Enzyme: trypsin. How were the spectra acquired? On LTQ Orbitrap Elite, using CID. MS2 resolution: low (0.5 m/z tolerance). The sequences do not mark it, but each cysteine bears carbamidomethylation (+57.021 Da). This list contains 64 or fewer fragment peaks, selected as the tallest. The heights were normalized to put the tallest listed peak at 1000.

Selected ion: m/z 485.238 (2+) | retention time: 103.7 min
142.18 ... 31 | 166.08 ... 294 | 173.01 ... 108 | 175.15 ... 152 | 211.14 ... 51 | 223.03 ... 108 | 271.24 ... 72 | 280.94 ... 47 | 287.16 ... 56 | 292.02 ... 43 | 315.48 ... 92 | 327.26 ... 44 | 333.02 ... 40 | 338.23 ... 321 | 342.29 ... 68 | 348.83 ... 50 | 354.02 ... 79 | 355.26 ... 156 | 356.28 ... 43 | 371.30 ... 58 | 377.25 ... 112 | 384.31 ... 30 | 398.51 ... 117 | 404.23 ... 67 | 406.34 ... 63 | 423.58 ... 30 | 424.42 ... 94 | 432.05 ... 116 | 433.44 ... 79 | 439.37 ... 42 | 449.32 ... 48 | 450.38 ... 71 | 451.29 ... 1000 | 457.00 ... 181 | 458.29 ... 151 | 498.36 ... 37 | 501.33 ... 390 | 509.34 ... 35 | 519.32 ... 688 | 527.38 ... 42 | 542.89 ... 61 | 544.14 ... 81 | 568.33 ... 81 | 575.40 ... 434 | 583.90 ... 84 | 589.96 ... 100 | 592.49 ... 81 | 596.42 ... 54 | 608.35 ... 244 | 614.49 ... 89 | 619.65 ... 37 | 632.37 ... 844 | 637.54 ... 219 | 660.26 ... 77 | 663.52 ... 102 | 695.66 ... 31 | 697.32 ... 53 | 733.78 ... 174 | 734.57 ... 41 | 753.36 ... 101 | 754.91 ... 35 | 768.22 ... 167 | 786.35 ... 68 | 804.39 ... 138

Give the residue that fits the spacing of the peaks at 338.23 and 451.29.
Gap: 113.06 | Match: leucine or isoleucine (L/I) | Residue mass: 113.08

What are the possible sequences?
GSSTWLTAF (prob. 0.99)

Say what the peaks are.
166.08,y1
338.23,y3
433.44,y4-H2O
451.29,y4
501.33,b5-H2O
519.32,b5
614.49,b6-H2O
632.37,b6
637.54,y5
786.35,b8-H2O
804.39,b8

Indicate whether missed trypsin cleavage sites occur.
Zero missed sites.